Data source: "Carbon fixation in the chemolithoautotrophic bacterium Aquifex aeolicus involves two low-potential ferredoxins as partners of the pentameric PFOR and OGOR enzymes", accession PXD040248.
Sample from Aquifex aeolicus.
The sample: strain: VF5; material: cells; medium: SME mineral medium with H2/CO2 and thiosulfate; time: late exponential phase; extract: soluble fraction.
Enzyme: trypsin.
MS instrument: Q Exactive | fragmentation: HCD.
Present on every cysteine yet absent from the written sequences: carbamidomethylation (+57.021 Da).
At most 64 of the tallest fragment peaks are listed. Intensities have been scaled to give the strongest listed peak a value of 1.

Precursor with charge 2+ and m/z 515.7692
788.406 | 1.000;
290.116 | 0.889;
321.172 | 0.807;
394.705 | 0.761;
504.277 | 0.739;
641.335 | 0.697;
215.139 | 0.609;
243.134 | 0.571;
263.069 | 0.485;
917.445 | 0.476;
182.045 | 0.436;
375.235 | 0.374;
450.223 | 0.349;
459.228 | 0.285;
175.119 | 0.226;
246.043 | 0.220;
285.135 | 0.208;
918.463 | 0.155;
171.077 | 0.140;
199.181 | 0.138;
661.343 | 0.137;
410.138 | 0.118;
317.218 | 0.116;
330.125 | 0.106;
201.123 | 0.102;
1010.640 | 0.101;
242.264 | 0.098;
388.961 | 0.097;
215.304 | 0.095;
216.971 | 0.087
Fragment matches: y1 +R (175.12); y3 +VT (375.24); y4 +E (504.28); y5 +H (641.34); y5^2+ (321.17); y6 +F (788.41); y6^2+ (394.71); y7 +E (917.45); y7^2+ (459.23); b2 +IE (243.13); y7-H2O^2+ (450.22); a2 (215.14); internal VT (201.12); internal FH (285.14)
Interpretation: IEFHEVTR (very strong, 99%)
Modifications: none
Formula: C46H71N13O14
Error: -0.5 ppm
Share of listed intensity explained: 68%
Bonds covered: 6 of 7
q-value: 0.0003
Residues whose order the peaks leave open: V6-T7